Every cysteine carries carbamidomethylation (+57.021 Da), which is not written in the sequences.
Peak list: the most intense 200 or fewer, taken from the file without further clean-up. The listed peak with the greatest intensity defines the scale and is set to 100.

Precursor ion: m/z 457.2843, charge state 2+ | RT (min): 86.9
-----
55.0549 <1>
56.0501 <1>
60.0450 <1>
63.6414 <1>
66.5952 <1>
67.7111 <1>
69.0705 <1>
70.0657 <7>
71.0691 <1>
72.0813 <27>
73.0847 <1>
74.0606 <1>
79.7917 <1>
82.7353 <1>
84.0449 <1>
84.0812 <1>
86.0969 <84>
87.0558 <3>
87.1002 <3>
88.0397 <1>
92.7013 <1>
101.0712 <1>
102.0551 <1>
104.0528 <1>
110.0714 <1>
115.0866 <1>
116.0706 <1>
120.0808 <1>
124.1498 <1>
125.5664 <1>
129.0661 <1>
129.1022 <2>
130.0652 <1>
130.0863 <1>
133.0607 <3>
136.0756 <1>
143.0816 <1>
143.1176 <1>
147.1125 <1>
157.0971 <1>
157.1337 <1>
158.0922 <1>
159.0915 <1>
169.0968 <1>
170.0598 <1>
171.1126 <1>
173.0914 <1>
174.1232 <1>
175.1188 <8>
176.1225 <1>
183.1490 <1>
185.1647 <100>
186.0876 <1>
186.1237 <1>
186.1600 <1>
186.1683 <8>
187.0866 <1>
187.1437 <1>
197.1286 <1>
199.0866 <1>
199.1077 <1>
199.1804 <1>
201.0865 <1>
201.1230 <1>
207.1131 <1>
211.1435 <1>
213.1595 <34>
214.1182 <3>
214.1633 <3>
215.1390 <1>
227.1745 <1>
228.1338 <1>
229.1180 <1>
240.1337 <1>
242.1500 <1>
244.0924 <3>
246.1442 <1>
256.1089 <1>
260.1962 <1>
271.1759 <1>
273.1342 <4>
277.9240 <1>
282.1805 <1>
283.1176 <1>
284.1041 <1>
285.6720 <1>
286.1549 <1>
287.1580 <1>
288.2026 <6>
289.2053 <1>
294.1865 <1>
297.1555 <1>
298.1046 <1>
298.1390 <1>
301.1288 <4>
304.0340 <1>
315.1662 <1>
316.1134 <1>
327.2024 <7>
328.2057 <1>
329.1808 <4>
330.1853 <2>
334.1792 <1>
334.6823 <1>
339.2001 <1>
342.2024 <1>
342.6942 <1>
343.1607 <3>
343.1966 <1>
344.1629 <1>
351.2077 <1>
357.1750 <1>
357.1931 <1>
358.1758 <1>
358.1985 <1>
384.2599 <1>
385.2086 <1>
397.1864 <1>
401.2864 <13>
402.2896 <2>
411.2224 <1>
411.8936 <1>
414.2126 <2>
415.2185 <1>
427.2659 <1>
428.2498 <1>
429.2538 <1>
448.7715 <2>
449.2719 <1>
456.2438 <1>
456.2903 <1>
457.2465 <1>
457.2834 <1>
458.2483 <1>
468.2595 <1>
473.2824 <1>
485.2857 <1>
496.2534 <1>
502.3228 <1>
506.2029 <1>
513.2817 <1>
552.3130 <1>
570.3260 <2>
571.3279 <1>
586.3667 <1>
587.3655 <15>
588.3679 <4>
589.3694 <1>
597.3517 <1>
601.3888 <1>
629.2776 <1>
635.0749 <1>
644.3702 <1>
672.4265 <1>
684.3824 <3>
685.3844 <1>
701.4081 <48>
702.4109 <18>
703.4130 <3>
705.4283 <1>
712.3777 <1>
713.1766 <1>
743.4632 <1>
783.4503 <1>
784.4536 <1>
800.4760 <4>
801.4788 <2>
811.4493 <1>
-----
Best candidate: LVNWILR
Probability: 99%
PTMs: none
Molecular formula: C44H72N12O9
Theoretical neutral mass: 912.5545 Da
Precursor error: -0.5 ppm
Matched intensity: 81%
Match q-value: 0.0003
Protein's organism: Cryptococcus neoformans
Order not shown by the fragments: none
Explained peaks: 185.16 a2, 86.10 imm. L/I, 701.41 y5, 213.16 b2, 72.08 imm. V, 702.41 y5 iso1, 587.37 y4, 401.29 y3, 175.12 y1, 327.20 b3, 288.20 y2, 588.37 y4 iso1, 301.13 int. NW, 273.13 int. NW-CO, 800.48 y6, 87.10 imm. L/I iso1, 684.38 y5-NH3, 87.06 imm. N, 214.16 b2 iso1, 703.41 y5 iso2, 214.12 int. VN, 402.29 y3 iso1, 414.21 int. NWI, 448.77 precursor-NH3++, 801.48 y6 iso1, 159.09 imm. W, 328.21 b3 iso1, 685.38 y5-NH3 iso1, 199.18 int. IL-CO, 485.29 a4, 513.28 b4, 351.21 y5++, 73.08 imm. V iso1, 384.26 y3-NH3, 289.21 y2 iso1, 342.69 y5-NH3++, 158.09 y1-NH3, 271.18 y2-NH3, 449.27 precursor-NH3++ iso1, 783.45 y6-NH3, 176.12 y1 iso1, 227.17 int. IL, 415.22 int. NWI iso1, 589.37 y4 iso2, 457.28 precursor++, 496.25 b4-NH3, 784.45 y6-NH3 iso1, 285.67 y4-NH3++, 186.12 int. VN-CO, 294.19 y4++

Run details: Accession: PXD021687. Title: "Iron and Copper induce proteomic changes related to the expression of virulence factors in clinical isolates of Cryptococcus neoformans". The sample was prepared from Cryptococcus neoformans VNI. Sample conditions: strain: clinical isolate 2807 (VNI); material: cytoplasmic protein extract of yeast cells; medium: minimal medium. Enzymatic digestion was performed using trypsin. The instrument in this experiment was Q Exactive HF.